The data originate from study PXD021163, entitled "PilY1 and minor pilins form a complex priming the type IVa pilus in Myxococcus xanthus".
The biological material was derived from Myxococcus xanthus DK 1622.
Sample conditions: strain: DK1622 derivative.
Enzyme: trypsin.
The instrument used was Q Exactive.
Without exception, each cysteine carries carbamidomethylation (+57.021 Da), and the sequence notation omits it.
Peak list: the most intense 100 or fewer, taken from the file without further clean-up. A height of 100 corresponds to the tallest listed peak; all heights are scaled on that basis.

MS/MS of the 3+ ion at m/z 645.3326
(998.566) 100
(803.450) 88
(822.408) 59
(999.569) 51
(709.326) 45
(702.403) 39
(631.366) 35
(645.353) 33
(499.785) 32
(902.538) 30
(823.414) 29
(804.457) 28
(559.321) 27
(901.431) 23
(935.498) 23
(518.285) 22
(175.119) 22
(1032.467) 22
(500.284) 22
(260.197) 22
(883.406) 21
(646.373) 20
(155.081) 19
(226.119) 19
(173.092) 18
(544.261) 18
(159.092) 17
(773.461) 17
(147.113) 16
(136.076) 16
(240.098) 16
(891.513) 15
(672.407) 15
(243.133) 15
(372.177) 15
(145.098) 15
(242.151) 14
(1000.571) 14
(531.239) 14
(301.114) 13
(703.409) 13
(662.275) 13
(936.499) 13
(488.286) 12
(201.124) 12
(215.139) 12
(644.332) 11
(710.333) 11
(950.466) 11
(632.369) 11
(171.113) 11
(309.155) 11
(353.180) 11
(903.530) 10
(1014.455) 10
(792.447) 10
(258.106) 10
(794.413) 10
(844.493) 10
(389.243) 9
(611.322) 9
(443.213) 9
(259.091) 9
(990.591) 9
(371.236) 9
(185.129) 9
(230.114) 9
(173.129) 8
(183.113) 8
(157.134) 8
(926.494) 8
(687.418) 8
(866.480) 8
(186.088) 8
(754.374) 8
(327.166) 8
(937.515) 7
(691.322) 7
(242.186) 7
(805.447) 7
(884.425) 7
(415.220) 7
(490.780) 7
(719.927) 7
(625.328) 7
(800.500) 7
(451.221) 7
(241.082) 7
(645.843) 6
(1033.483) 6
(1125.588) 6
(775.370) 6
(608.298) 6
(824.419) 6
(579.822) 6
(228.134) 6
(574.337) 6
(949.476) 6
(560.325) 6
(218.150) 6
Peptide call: EQLKGSEEMVTAIEEIK 99%
Modified residues: none
Elemental formula: C82H140N20O31S
Mass error: +2.4 ppm
Matched intensity: 28%
Bond coverage: 10 of 16
Neutral mass: 1932.976 Da
Residues the ladder does not order: E1-Q2, L3-E8
Fragment ions: y7 (803.450), y6 (702.403), y5 (631.366), y7 isotope (804.457), b8 (901.431), y4 (518.285), b9 (1032.467), y2 (260.197), y1 (147.113), b2-H2O (240.098), internal-IEE (372.177), y6 isotope (703.409), y5 isotope (632.369), b3-H2O (353.180), b9-H2O (1014.455), b2 (258.106), y3 (389.243), internal-AIEE (443.213), a2 (230.114), b7-H2O (754.374), y2-H2O (242.186), internal-TAIE (415.220), b6-H2O (625.328), b8 2+ (451.221), b2-NH3 (241.082)